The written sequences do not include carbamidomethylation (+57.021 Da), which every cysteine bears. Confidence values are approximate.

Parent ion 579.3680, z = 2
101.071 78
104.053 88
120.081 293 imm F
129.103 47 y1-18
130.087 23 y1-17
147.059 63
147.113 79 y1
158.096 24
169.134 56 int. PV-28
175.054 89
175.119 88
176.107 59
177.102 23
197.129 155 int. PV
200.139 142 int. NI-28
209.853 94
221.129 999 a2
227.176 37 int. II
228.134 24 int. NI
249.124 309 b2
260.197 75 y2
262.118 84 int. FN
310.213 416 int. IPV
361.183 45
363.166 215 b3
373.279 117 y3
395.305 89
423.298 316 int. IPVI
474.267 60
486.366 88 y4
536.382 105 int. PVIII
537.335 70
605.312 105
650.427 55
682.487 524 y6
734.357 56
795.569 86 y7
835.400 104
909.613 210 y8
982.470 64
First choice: TFNIPVIIIK
Confidence: confident, 99%
Modified residues: none
Chemical formula: C57H96N12O13
Intensity explained: 78%
Backbone bonds with an ion: 7 of 9
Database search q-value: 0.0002
Protein: Cobalt-precorrin-6A reductase (cbiJ, Q180S1)
Position in protein: 220-229
Precursor neutral mass: 1156.721 Da

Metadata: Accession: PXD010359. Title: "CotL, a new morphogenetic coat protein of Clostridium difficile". Sample from Clostridioides difficile 630. The sample: strain: 630; material: spores; extract: total spore proteins, urea 8 M. Digestion of the proteins employed trypsin. The spectra come from Q Exactive HF, and fragmentation was by HCD.